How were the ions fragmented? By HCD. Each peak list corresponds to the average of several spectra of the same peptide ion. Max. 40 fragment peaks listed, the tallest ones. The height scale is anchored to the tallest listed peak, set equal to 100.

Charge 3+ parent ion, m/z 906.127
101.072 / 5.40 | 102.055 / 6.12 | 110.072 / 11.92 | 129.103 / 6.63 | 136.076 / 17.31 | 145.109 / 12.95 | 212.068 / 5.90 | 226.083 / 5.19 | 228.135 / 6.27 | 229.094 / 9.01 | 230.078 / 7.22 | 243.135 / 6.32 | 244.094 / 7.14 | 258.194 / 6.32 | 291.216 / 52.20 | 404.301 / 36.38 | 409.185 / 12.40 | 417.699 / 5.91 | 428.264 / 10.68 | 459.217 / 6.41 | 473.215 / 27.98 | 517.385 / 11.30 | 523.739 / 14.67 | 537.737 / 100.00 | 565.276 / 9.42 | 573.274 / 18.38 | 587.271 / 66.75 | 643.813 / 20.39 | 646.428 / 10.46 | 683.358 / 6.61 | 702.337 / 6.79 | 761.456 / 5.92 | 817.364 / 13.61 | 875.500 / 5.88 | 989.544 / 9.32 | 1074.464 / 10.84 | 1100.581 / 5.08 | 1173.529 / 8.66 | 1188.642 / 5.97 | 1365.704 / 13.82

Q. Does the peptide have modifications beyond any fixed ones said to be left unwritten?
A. Yes, modified as follows: an iTRAQ 4-plex tag on the N-terminus and an iTRAQ 4-plex tag on K20.

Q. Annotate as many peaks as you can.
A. 101.072 = immonium Q | 102.055 = immonium E | 110.072 = immonium H | 136.076 = immonium Y | 145.109 = cleaved tag | 229.094 = internal NN | 230.078 = internal ND | 243.135 = internal LE | 244.094 = internal DQ | 291.216 = y1 | 404.301 = y2 | 409.185 = b5^2 | 473.215 = b6^2 | 517.385 = y3 | 537.737 = b7^2 | 565.276 = b3 | 587.271 = b8^2 | 643.813 = b9^2 | 646.428 = y4 | 702.337 = b4 | 761.456 = y5 | 817.364 = b5 | 875.500 = y6 | 989.544 = y7 | 1074.464 = b7 | 1100.581 = y8-17 | 1173.529 = b8 | 1188.642 = y9

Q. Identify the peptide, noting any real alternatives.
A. [+144.1021]-EQYHDQEVLLEAQNNDEILK[+144.1021], very strong